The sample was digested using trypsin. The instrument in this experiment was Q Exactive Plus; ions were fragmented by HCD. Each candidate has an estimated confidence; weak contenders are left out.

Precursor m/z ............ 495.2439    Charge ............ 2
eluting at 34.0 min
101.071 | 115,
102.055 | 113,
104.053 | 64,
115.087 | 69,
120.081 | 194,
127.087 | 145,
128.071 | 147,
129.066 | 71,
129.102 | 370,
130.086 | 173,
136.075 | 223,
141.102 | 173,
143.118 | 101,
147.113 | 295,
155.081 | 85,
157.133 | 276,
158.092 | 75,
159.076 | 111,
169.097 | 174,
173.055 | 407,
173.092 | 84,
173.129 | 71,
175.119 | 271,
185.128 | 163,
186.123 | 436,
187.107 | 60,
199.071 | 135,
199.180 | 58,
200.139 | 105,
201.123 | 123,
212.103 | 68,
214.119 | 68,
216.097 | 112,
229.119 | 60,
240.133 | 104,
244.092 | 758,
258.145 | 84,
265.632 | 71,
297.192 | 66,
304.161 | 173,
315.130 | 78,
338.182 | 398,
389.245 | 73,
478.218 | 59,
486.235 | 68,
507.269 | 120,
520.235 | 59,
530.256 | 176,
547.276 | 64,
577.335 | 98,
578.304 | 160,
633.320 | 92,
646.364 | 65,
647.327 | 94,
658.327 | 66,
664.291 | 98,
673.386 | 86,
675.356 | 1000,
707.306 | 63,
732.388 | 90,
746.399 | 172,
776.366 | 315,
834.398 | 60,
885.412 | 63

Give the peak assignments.
175.119 y1, 507.269 y4, 578.304 y5, 675.356 y6, 338.182 y6^2+, 746.399 y7, 173.055 b2, 244.092 b3, 315.130 b4, 158.092 y1-17, 658.327 y6-17, 216.097 a3, 486.235 precursor-18^2+, 240.133 AAP internal, 120.081 immonium F

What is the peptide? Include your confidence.
- DGAAPAFNAR - confident

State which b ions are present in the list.
b2, b3 and b4.

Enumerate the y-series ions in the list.
y1, y4, y5, y6 and y7.